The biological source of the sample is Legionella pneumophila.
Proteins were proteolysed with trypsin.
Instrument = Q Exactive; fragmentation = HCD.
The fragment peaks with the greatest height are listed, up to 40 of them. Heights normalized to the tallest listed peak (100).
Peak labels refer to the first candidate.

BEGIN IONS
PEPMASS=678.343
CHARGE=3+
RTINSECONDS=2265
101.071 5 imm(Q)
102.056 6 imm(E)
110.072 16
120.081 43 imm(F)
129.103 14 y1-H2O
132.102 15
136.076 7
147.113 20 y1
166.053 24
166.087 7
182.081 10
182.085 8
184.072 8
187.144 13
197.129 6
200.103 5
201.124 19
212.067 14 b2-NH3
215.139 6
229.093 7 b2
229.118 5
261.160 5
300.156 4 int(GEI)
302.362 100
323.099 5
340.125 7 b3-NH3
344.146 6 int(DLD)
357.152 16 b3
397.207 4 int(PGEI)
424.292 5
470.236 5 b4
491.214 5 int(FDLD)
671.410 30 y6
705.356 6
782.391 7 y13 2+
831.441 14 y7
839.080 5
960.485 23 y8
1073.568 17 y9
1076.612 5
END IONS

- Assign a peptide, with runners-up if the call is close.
  1. NNQLFDLDIEC(+57.02)PGEIKK: 0.99

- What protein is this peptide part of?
  Ribonuclease G (C3928_11690, A0A2S6EX17), residues 25 to 41 (shared; other genes: 5).

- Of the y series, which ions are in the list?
  y1, y6, y7, y8, y9 and y13.

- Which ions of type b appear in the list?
  b2, b3 and b4.

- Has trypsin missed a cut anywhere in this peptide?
  Yes, 1; the enzyme did not cut after K16.